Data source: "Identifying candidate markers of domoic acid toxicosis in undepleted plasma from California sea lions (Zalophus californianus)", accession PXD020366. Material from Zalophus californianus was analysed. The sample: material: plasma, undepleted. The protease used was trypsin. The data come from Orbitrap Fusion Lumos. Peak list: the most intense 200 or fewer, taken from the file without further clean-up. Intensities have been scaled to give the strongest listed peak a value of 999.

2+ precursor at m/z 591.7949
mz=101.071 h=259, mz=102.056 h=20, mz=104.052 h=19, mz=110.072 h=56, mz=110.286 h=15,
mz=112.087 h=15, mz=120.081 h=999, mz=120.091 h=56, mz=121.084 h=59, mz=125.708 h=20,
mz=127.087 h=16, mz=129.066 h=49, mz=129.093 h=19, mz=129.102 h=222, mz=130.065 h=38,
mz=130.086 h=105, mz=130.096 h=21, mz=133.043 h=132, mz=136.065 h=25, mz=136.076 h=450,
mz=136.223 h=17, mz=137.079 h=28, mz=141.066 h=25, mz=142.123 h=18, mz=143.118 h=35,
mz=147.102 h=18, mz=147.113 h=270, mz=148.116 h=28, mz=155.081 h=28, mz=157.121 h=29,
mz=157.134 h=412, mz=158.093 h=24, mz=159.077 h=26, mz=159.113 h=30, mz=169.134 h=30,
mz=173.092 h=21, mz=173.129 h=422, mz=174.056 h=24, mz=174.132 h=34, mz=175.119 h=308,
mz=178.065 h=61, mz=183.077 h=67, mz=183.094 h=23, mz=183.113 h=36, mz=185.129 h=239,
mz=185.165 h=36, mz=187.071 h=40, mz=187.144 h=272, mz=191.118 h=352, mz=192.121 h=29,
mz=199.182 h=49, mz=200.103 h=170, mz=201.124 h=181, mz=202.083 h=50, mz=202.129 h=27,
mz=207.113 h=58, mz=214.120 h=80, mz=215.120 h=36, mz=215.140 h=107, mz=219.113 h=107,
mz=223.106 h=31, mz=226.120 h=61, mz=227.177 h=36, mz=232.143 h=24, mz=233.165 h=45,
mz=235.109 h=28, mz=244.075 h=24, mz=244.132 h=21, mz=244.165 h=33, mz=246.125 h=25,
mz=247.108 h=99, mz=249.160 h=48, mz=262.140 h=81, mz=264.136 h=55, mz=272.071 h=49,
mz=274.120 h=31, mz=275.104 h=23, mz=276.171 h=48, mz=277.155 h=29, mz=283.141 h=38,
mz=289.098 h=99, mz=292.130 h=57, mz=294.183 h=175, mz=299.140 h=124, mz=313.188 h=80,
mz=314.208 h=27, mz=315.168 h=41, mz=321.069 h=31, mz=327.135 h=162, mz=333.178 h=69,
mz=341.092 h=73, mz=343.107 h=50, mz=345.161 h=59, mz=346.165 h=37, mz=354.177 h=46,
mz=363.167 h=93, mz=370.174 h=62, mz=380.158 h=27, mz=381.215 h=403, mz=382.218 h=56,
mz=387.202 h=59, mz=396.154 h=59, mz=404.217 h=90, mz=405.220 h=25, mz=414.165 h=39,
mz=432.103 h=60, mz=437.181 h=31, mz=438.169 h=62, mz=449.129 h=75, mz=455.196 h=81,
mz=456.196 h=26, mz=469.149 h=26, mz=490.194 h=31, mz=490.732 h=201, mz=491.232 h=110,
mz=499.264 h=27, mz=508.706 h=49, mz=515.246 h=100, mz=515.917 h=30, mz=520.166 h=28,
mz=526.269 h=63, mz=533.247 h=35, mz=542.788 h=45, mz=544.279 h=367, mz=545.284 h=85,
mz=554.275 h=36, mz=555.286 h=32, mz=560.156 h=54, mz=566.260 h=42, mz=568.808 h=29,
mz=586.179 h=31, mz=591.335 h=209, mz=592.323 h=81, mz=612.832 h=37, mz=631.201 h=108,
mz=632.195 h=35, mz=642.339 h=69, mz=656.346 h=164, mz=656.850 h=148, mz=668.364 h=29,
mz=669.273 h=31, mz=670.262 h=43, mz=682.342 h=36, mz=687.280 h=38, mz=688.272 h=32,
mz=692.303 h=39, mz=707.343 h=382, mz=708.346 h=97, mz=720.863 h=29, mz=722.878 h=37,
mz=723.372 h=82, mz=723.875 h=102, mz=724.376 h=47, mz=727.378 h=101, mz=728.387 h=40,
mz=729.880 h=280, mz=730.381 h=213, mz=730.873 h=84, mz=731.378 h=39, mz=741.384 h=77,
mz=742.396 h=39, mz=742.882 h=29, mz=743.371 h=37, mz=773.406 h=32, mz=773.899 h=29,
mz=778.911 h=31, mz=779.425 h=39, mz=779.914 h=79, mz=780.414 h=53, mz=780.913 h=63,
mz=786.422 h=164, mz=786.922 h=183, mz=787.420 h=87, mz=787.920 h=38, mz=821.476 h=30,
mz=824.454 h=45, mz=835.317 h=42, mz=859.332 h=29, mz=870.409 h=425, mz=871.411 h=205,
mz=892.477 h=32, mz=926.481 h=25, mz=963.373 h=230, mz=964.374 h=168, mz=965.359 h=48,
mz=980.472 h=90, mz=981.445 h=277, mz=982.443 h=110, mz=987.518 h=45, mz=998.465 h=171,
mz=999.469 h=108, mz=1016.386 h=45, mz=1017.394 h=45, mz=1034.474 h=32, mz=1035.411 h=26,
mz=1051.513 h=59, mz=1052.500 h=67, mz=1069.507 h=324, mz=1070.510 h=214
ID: IAQYYYSFK (confident)
Calculated monoisotopic mass: 1181.5757 Da
Mass error: -0.4 ppm
Bond coverage: 8 of 8
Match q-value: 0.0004
Source protein: Coagulation factor XIII B chain isoform X1 (F13B, A0A6J2EMU4)
Species: Zalophus californianus
Precursor neutral mass: 1181.575 Da
Ions assigned: 147.113 y1+, 294.183 y2+, 381.215 y3+, 544.279 y4+, 707.343 y5+, 354.177 y5++, 870.409 y6+, 998.465 y7+, 1069.507 y8+, 185.129 b2+, 313.188 b3+, 129.102 y1-H2O+, 130.086 y1-NH3+, 276.171 y2-H2O+, 277.155 y2-NH3+, 526.269 y4-H2O+, 981.445 y7-NH3+, 490.732 y7-H2O++, 157.134 a2+, 200.103 int(AQ), 207.113 int(SF-CO), 235.109 int(SF), 264.136 int(QY-CO), 292.130 int(QY), 299.140 int(YY-CO), 327.135 int(YY), 363.167 int(AQY), 414.165 int(YYS), 455.196 int(QYY), 101.071 imm. Q, 120.081 imm. F, 136.076 imm. Y, 121.084 imm. F iso1, 137.079 imm. Y iso1, 148.116 y1+ iso1, 382.218 y3+ iso1, 456.196 int(QYY) iso1, 491.232 y7-H2O++ iso1, 545.284 y4+ iso1, 708.346 y5+ iso1, 871.411 y6+ iso1, 982.443 y7-NH3+ iso1, 999.469 y7+ iso1, 1070.510 y8+ iso1